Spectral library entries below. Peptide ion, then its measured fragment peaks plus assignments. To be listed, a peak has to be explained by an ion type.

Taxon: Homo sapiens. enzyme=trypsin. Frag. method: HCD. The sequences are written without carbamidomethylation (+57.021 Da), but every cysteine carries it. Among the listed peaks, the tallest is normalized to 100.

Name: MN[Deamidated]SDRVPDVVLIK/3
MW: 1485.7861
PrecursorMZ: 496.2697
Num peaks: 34
129.1029 83 y(1)-H2O
130.0868 76 y(1)-NH3
147.1134 100 y(1)
219.0805 30 a(2)
229.0646 5 b(2)-H2O
242.1870 18 y(2)-H2O
247.0756 37 b(2)
260.1978 83 y(2)
312.1572 20 int VPD
312.2287 21 int VVL
314.1725 9 int DVV
359.1699 20 int SDR
373.2824 53 y(3)
392.2562 9 y(7)²⁺
411.2251 15 int VPDV
427.2572 7 int DVVL
458.2388 9 int SDRV
468.2566 13 int DRVP
472.3492 22 y(4)
474.1934 19 int N[Deamidated]SDR
519.8400 20 y(9)²⁺
524.3110 21 int PDVVL
571.4199 49 y(5)
587.2272 7 b(5)-H2O
605.2391 27 b(5)
620.8682 45 y(11)²⁺
637.3901 6 int PDVVLI
669.3780 12 y(12)-H2O²⁺
676.3099 7 a(6)
678.3837 54 y(12)²⁺
686.4470 16 y(6)
704.3083 9 b(6)
783.5000 26 y(7)
916.3872 8 b(8)
Confidence in the match: 99%